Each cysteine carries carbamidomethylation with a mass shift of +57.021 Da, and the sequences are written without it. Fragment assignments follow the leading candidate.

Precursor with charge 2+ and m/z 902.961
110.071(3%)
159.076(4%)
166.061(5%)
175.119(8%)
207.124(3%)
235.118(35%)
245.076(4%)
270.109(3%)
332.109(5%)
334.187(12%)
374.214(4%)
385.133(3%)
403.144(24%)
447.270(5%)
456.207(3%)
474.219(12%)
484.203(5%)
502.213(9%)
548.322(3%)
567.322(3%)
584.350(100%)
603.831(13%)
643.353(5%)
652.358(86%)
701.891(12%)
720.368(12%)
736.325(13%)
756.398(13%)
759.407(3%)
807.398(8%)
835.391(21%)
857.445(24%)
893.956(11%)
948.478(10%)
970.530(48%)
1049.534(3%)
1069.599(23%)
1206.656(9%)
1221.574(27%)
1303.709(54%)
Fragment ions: 175.119 [y1 +R]; 374.214 [y3 +AQ]; 584.350 [y5 +PI]; 756.398 [y7 +GD]; 857.445 [y8 +T]; 970.530 [y9 +L]; 1069.599 [y10 +V]; 1206.656 [y11 +H]; 603.831 [y11²⁺]; 1303.709 [y12 +P]; 652.358 [y12²⁺]; 701.891 [y13²⁺ +V]; 759.407 [y14²⁺ +D]; 159.076 [b2 +AS]; 403.144 [b4 +ED]; 502.213 [b5 +V]; 736.325 [b7 +PH]; 835.391 [b8 +V]; 948.478 [b9 +L]; 1049.534 [b10 +T]; 1221.574 [b12 +GD]; 567.322 [y5-NH3]; 643.353 [y12-H2O²⁺]; 270.109 [b3-H2O]; 385.133 [b4-H2O]; 484.203 [b5-H2O]; 807.398 [b16-NH3²⁺]; 474.219 [a5]; 893.956 [parent-H2O²⁺]; 207.124 [int(PH-CO)]; 235.118 [int(PH)]; 245.076 [int(ED)]; 332.109 [int(SED)]; 334.187 [int(VPH)]; 447.270 [int(PHVL)]; 110.071 [Imm-H]
Possible sequences:
  ASEDVPHVLTGDPIAQR, near certain, 99%
Modifications: none
Molecular formula: C77H125N23O27
Matched intensity: 96%
Cleavages seen: 12 of 16
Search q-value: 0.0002

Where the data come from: The biological source of the sample is Toxoplasma gondii RH. Conditions of this sample: strain: RH Δku80 TATi; material: tachyzoites; treatment: biotin; dose: 150 µM; time: 24 h; medium: ED1 medium in human foreskin fibroblasts; extract: streptavidin pulldown. Protease: trypsin. The mass spectrometer used for acquisition was Q Exactive.